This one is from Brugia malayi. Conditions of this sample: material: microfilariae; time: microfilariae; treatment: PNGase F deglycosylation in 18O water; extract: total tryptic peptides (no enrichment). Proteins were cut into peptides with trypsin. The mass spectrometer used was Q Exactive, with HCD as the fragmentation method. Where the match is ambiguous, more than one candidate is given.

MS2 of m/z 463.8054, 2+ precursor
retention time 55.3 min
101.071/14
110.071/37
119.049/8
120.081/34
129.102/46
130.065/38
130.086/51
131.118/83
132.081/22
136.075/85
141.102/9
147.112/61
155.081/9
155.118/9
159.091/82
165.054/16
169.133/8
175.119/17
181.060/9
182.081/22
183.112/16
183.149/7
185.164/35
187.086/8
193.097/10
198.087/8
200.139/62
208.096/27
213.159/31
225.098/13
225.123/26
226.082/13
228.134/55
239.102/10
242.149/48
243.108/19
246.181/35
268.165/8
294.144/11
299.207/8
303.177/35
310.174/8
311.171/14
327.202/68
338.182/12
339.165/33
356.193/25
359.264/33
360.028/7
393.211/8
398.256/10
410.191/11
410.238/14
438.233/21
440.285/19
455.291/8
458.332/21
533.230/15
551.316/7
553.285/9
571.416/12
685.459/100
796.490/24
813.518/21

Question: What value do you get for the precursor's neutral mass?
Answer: It comes to 925.596 Da, via (m/z − 1.00728) × 2.

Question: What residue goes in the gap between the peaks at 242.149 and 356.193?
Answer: The two peaks differ by 114.044; this matches asparagine (N), residue mass 114.043.

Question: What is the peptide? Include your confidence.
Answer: LQNLVLVK, probability 0.99

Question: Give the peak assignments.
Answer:
101.071	imm. Q
129.102	y1-H2O
130.086	y1-NH3
147.112	y1
225.123	b2-NH3
242.149	b2
246.181	y2
327.202	int(NLV)
338.182	b3-H2O
339.165	b3-NH3
356.193	b3
359.264	y3
440.285	int(NLVL)
455.291	precursor-NH3 2+
458.332	y4
551.316	b5-NH3
571.416	y5
685.459	y6
796.490	y7-NH3
813.518	y7

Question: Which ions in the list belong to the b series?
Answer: b2 and b3.

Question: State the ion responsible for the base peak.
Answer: m/z 685.459 is y6: the last 6 residues (NLVLVK), charge 1+.

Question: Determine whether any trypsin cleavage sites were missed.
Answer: No site was missed.

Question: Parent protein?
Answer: Palmitoyl-protein thioesterase 1 (bma-ppt-1, A0A0K0J1N7), residues 227 to 234.